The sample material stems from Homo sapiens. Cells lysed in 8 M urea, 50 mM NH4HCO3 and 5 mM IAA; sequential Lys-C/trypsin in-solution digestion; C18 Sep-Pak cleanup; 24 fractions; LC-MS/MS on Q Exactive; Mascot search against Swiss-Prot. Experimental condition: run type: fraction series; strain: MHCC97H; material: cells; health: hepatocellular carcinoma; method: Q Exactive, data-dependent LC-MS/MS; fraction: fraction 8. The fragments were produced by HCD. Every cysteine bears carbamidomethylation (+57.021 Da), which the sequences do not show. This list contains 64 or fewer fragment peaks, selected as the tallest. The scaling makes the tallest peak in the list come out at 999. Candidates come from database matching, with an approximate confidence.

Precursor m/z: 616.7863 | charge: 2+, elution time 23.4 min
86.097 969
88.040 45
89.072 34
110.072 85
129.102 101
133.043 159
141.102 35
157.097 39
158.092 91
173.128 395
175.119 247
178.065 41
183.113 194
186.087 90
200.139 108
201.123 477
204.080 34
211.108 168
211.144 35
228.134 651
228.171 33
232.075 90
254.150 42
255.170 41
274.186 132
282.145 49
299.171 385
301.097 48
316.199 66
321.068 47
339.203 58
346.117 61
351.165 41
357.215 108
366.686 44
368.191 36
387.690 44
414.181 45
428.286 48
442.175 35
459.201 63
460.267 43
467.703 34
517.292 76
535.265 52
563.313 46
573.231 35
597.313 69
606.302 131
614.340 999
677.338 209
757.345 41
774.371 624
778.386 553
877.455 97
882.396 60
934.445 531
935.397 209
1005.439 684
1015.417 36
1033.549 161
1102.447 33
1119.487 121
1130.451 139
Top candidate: LNACCPGWVR
Certainty: 99%
Not ruled out: none close
Calculated mass: 1231.5590 Da
Error: -0.8 ppm
Explained intensity: 59%
Protein: Carbonyl reductase [NADPH] 1 (CBR1, P16152)
Species: Homo sapiens
Precursor neutral mass: 1231.558 Da
Residues the ladder does not order: none
Labelled peaks:
86.097: imm L/I
133.043: imm C(cam)
158.092: y1-NH3
175.119: y1
186.087: internal-NA
200.139: a2
204.080: internal-AC-CO
211.108: b2-NH3
228.134: b2
232.075: internal-AC
274.186: y2
282.145: b3-NH3
299.171: b3
321.068: internal-CC
346.117: internal-NAC
387.690: y6++
442.175: b4-NH3
459.201: b4
460.267: y3
467.703: y7++
517.292: y4
597.313: y5-NH3
614.340: y5
757.345: y6-NH3
774.371: y6
1005.439: y8
1102.447: y9-NH3
1119.487: y9